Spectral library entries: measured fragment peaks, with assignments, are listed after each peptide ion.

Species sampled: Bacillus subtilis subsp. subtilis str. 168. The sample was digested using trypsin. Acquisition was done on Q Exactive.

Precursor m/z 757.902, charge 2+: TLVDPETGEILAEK
104.05	4	?
110.07	5	?
110.68	2	?
120.08	9	?
136.08	76	?
143.84	2	?
145.06	2	?
145.67	2	?
147.11	3	y1
159.11	7	?
173.06	6	?
174.09	4	?
185.17	8	?
187.11	9	?
187.14	71	a2
187.16	3	?
192.05	2	?
192.07	74	?
195.09	3	?
210.71	10	?
210.73	4	?
213.16	7	?
215.10	7	?
215.14	66	b2
216.14	2	?
219.11	100	?
224.04	23	?
227.10	7	?
272.13	12	?
293.11	5	?
308.04	4	?
310.11	4	?
314.21	7	b3
326.17	4	?
328.19	3	int. LVD
347.19	3	y3
429.24	9	b4
460.28	3	y4
494.28	4	?
522.27	3	?
530.26	6	?
554.28	3	?
693.34	3	?
727.31	3	?
746.41	3	?
780.35	4	?
803.44	6	?
860.48	9	y8
895.37	7	?
897.42	5	?
922.90	3	?
950.50	9	?
951.52	8	?
966.44	3	?
970.44	3	?
989.48	11	?
993.44	3	?
1079.51	11	?
1086.58	88	y10
1201.60	22	y11
1242.62	3	?
1279.56	6	?
1300.66	9	y12
1455.64	5	?
ID confidence: 99%

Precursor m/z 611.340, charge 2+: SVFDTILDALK
103.06	1	?
114.09	7	?
120.08	40	imm F
129.10	3	y1-H2O
130.09	2	y1-NH3
147.11	5	y1
157.13	1	?
159.11	100	a2
187.11	24	b2
187.14	2	int. TI-CO
192.07	6	?
194.07	1	?
215.14	3	int. TI
216.10	3	?
219.15	1	?
235.11	5	int. FD-CO
260.20	2	y2
263.10	8	int. FD
289.16	1	?
300.16	4	int. LDA
312.16	2	int. DTI-H2O
330.17	1	int. DTI
331.24	8	y3
334.18	1	b3
346.14	3	int. FDT-H2O
364.15	5	int. FDT
413.24	2	int. ILDA
430.28	1	?
431.23	1	?
443.25	1	int. DTIL
446.26	7	y4
459.23	2	?
477.24	1	int. FDTI
543.36	2	?
559.35	13	y5
614.41	1	?
629.32	2	?
672.43	5	y6
758.39	2	?
773.48	14	y7
776.39	2	?
870.50	2	y8-H2O
871.49	1	y8-NH3
888.51	15	y8
1017.57	3	y9-H2O
1035.58	29	y9
ID confidence: 99%